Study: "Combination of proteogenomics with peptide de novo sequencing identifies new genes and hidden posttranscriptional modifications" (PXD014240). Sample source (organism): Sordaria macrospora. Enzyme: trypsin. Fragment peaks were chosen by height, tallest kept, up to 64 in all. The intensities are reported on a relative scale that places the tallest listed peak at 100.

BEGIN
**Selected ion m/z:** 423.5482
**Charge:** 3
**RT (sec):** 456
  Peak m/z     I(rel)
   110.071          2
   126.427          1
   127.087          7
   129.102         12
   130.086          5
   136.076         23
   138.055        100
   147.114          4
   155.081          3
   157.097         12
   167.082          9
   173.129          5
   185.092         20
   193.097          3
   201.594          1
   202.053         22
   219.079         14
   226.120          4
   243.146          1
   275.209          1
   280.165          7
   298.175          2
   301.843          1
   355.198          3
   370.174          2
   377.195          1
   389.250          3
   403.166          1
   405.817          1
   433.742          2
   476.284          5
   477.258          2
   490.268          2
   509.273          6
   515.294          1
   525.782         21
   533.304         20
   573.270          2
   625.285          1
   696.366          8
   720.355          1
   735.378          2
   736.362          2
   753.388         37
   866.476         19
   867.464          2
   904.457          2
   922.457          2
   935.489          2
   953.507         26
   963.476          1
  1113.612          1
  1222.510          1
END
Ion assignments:
y1 147.114
y2 275.209
y3 389.250
y4 476.284
y5 533.304
y6 696.366
y7 753.388
y7^2 377.195
y8 866.476
y8^2 433.742
y9 953.507
y9^2 477.258
y10^2 525.782
b2 219.079
b4 403.166
b6 573.270
y1-18 129.102
y1-17 130.086
y5-18 515.294
y7-18 735.378
y7-17 736.362
y9-18 935.489
b2-64 155.081
b6-64 509.273
int PS-28 157.097
int PS-18 167.082
int PS 185.092
int NK 243.146
int PSI-18 280.165
int PSI 298.175
int PSIG 355.198
imm(Y) 136.076
Interpretation: AM(ox)PSIGYGSNKK, probability 99%
Calculated monoisotopic mass: 1267.6231 Da
Precursor error: -0.2 ppm
Intensity explained: 63%
From protein: 60S ribosomal protein L32 (SMACR_01898, A0A8S9A0Z9)
Position in protein: 52-63
Protein's organism: Sordaria macrospora
Observed mass: 1267.623 Da
Termini: one end was not made by the enzyme
Order not shown by the fragments: A1-M2